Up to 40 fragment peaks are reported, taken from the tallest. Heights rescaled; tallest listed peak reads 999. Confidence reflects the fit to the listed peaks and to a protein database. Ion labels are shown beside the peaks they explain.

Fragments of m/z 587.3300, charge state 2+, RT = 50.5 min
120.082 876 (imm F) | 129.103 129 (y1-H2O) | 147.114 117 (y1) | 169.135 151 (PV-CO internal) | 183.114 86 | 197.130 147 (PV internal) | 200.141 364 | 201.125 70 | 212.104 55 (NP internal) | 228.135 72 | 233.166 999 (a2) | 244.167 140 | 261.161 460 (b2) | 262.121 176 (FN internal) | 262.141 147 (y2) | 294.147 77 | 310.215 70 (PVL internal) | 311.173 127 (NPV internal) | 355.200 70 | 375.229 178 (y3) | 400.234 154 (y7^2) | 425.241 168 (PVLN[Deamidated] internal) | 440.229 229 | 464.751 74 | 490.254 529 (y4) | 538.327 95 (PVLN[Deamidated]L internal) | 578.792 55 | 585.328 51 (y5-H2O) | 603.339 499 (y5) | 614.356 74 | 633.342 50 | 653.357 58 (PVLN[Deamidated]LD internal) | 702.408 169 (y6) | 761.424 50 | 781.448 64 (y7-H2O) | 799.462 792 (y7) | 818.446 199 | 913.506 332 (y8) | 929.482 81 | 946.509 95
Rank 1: LFNPVLN[Deamidated]LDK [near certain]
Mods: deamidation on N7
Monoisotopic mass: 1172.6441 Da
Precursor error: +1.1 ppm
Backbone bonds with an ion: 8 of 9
Source protein: Large ribosomal subunit protein uL15 (LOC113508582, A0A7E5X521)
Precursor neutral mass: 1172.645 Da
Residues the ladder does not order: L1-F2

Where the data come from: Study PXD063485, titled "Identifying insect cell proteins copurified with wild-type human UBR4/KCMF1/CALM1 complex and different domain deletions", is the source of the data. Species of origin: Trichoplusia ni. Sample details: strain: High Five cells; material: purified recombinant human UBR4/KCMF1/CALM1 complex with copurified insect proteins; extract: HisTrap affinity and size-exclusion purification. Proteins were digested with trypsin. The instrument in this experiment was Orbitrap Exploris 480; ions were fragmented by HCD.